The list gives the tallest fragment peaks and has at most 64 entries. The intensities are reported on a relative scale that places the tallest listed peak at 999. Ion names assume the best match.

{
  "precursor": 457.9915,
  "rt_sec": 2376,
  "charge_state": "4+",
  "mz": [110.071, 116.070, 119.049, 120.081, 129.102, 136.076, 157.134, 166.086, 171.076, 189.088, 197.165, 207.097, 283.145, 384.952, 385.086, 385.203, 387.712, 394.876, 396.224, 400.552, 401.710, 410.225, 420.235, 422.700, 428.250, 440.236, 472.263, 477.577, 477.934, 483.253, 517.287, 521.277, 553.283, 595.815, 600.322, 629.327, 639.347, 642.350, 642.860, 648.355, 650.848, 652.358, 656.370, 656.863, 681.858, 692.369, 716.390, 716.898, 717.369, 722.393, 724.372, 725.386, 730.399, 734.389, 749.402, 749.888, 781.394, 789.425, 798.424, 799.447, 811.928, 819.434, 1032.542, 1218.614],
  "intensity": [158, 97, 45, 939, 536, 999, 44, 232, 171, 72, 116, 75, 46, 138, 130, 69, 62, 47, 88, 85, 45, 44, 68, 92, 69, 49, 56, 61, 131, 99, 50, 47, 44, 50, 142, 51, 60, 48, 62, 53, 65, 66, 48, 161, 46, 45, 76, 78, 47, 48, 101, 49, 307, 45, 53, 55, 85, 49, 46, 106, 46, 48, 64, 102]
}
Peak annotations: 207.097 y2, 629.327 y10++, 428.250 b4, 600.322 b11++, 400.552 b11+++, 656.863 b12++, 730.399 b13++, 811.928 b14++, 189.088 y2-H2O, 648.355 b12-NH3++, 120.081 immonium F, 136.076 immonium Y
Best hit: KIADGSVKREDIFYTS
Posterior probability: 0.90
Elemental formula: C81H129N21O27 | Error: +0.1 ppm | Share of listed intensity explained: 41%

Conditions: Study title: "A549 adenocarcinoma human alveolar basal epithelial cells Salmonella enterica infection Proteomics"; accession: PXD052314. Species listed for the study: Escherichia coli and Homo sapiens. The study asks whether proteasome-derived peptides act as antimicrobial defense peptides and how proteasome composition changes during bacterial infection. A549 lung epithelial cells were infected with Salmonella enterica for 1 or 4 hours in triplicate and analysed by whole-cell shotgun proteomics, peptidomics of proteasome-derived peptides (MAPP) and proteasome pull-down proteomics. Conditions of this sample: strain: A549; material: cells. No protease was added before measurement. Fragmentation by HCD; spectra measured on Orbitrap Exploris 480.